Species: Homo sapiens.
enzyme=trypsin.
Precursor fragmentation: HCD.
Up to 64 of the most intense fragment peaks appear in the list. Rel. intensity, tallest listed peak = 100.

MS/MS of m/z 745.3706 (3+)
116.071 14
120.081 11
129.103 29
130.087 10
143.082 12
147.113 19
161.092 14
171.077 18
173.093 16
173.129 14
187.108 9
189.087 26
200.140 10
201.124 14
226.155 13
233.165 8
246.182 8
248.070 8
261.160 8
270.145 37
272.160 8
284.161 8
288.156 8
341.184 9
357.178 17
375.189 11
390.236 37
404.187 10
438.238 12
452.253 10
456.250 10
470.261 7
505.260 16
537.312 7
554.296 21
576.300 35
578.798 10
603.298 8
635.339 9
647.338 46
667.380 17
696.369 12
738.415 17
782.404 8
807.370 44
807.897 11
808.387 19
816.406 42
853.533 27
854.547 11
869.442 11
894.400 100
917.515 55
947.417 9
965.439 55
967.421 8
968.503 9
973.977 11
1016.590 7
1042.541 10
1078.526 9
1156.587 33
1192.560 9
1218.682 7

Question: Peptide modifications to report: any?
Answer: Yes. Mods: carbamidomethylation on C15.

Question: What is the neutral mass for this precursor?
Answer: The expression (m/z − 1.00728) × 3 evaluates to 2233.090 Da.

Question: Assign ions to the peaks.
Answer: y1 = 147.113 | y2 = 246.182 | y4 = 390.236 | y5 = 505.260 | y6 = 576.300 | y7 = 647.338 | y8 = 807.370 | y8++ = 404.187 | y9 = 894.400 | y10 = 965.439 | y11 = 1078.526 | y12 = 1192.560 | y16++ = 816.406 | y19++ = 973.977 | b2 = 189.087 | b3 = 288.156 | b4 = 375.189 | b6 = 603.298 | b10 = 1042.541 | b11 = 1156.587 | b11++ = 578.798 | b12++ = 635.339 | y1-H2O = 129.103 | y1-NH3 = 130.087 | y4-NH3++ = 187.108 | y16-NH3++ = 807.897 | b2-H2O = 171.077 | b3-H2O = 270.145 | b4-H2O = 357.178 | b5-H2O = 470.261 | a2 = 161.092 | int(AA) = 143.082 | int(TV-CO) = 173.129 | int(TV) = 201.124 | int(PK) = 226.155 | int(SC(+57.02)) = 248.070 | int(LAS) = 272.160 | int(DPK) = 341.184 | int(PKDVN) = 554.296 | int(PKDVNL) = 667.380

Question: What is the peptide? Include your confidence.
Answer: STVSLDPKDVNLASC(+57.02)AADGSVK (99%)